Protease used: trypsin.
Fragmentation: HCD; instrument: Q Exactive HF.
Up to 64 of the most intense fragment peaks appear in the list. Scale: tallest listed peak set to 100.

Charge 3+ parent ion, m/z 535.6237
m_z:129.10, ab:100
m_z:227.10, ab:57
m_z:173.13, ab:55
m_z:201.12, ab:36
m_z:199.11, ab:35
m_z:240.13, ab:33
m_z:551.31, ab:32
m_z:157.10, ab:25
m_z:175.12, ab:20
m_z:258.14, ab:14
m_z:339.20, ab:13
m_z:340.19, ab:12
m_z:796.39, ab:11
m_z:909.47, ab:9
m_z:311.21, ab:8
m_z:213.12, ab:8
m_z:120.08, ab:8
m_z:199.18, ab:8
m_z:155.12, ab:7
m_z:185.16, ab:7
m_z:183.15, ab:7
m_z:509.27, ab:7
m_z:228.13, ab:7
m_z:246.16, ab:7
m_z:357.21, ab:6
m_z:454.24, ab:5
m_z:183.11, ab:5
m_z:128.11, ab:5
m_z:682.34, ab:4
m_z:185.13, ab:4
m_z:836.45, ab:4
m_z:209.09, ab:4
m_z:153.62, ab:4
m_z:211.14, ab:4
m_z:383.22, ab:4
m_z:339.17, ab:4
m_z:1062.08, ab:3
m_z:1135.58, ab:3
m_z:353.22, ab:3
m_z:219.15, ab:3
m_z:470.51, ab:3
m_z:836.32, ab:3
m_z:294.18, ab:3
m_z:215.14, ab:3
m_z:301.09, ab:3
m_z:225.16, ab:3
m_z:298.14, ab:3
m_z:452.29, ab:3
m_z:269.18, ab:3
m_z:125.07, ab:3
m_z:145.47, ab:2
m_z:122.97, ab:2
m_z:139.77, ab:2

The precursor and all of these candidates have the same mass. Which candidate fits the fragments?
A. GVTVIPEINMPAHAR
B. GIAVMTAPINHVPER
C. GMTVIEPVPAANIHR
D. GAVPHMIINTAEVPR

Best fit: A

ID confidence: 0.99
Explained peaks: 129.10 is a2; 227.10 is internal-PE; 173.13 is internal-VT-CO; 201.12 is internal-VT; 199.11 is internal-PE-CO; 240.13 is b3-H2O; 551.31 is y5; 157.10 is b2; 175.12 is y1; 258.14 is b3; 339.20 is b4-H2O; 340.19 is internal-IPE; 796.39 is y7; 909.47 is y8; 183.15 is internal-IP-CO; 228.13 is internal-IN; 246.16 is y2; 357.21 is b4; 183.11 is internal-VT-H2O; 682.34 is y6; 209.09 is internal-PE-H2O; 211.14 is internal-IP; 383.22 is y3; 1135.58 is y10; 452.29 is b5-H2O